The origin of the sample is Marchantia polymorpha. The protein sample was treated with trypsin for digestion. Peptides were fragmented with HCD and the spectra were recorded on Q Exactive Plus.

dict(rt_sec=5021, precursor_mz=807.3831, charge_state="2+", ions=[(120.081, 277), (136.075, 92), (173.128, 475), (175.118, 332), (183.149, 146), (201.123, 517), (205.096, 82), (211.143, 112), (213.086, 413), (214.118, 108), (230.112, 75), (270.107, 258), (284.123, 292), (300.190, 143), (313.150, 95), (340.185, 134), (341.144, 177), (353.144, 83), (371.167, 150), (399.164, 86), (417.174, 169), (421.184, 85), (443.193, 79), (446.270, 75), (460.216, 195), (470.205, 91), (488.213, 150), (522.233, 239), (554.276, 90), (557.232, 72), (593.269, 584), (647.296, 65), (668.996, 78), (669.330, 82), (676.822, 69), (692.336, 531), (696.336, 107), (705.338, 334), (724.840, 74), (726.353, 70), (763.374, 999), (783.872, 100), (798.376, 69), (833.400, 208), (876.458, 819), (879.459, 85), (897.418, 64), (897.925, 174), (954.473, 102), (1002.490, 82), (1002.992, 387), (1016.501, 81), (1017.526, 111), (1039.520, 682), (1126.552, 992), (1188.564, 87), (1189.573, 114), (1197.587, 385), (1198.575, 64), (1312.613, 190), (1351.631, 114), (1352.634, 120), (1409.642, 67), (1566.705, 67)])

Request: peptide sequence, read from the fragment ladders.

Neutral precursor mass: 1612.752 Da, from m/z 807.3831 at charge 2+.

From the C-terminus, the y series, with water plus one proton (19.018) as its origin:
y1 175.118: +156.100 = R
y3 421.184: +246.066 = possibly D + M (order not shown)
y4 522.233: +101.049 = T
y5 593.269: +71.036 = A
y6 692.336: +99.067 = V
y7 763.374: +71.038 = A
y8 876.458: +113.084 = L/I
y9 1039.520: +163.062 = Y
y10 1126.552: +87.032 = S
y11 1197.587: +71.035 = A
y12 1312.613: +115.026 = D
MH+ exceeds the last y ion by 301.15, corresponding to an unresolved gap

b ions, from the N-terminus, starting at a proton (1.007):
b2 205.096: +204.089 = possibly F + G (order not shown)
b4 417.174: +212.078 = possibly D + P (order not shown)
b5 488.213: +71.039 = A

Joining the ladders at b 205.096 and y 1312.613: 97.06 = P

So far the sequence reads [gap 204.089]PDASYLAVAT[gap 246.066]R, with masses in place of the unread parts. Mass does not tell L from I, so L stands for either.

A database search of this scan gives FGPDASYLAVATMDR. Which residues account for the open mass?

204.089: FG, 204.090 by calculation
246.066: MD, 246.067 by calculation
The peptide's calculated mass is 1612.756 Da.

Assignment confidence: almost certain
Fragment ions: [(763.37, "y7"), (1126.55, "y10"), (876.46, "y8"), (1039.52, "y9"), (593.27, "y5"), (692.34, "y6"), (213.09, "PD internal"), (1197.59, "y11"), (705.34, "y13²⁺"), (175.12, "y1"), (284.12, "PDA internal"), (120.08, "imm F"), (270.11, "GPD internal"), (522.23, "y4"), (460.22, "a5"), (1312.61, "y12"), (341.14, "GPDA internal"), (417.17, "b4"), (488.21, "b5"), (696.34, "y13-H2O²⁺"), (136.08, "imm Y"), (470.21, "b5-H2O"), (399.16, "b4-H2O"), (421.18, "y3"), (205.10, "b2"), (724.84, "y14-H2O²⁺"), (557.23, "b6-H2O"), (798.38, "parent-H2O²⁺")]
Probable co-eluting peptide: SLVNPLEVDVYGDHGYNVTVAR, 3+, precursor 806.41. Ions: b2 201.12, b3 300.19, y4 446.27, y8 879.46, y11 1188.56, y12 1351.63